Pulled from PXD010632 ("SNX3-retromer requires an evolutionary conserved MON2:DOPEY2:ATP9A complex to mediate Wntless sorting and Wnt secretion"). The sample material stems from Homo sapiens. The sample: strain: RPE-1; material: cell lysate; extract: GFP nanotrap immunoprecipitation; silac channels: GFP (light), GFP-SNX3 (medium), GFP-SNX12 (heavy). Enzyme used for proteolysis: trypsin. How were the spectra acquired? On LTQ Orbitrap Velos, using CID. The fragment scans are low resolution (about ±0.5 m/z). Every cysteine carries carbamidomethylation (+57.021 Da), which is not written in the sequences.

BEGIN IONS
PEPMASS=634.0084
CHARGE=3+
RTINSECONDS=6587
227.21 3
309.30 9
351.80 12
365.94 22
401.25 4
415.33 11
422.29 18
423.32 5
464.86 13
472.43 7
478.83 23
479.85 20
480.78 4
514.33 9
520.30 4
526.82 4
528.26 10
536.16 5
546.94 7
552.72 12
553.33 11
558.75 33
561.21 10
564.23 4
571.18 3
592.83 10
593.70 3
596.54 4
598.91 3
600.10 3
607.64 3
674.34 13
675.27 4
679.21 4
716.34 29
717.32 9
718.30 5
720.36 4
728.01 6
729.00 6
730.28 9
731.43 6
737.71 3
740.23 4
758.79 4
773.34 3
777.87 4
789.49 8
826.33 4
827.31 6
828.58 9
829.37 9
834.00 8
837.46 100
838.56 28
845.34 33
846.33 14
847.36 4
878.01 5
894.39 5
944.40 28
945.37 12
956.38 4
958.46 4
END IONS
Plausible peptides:
  LLPHMHNIVEYMLQR[Label:13C(6)], 0.99
Monoisotopic mass: 1898.9955 Da
Bond coverage: 8 of 14
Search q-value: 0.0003
Order taken from the database: P3-H4, M5-I8, Q14-R15
Labelled peaks: y13^2+ 837.46, y6 845.34, y13^3+ 558.75, y5 716.34, y7 944.40, b8^2+ 478.83, y3 422.29, y6 isotope 846.33, b11^2+ 674.34, y7 isotope 945.37, y4 553.33, b9^2+ 528.26, b10^2+ 592.83, y5 isotope 717.32, y13-H2O^2+ or y6-NH3 828.58, y2 309.30, y11^2+ 720.36, b8 956.38, b2 227.21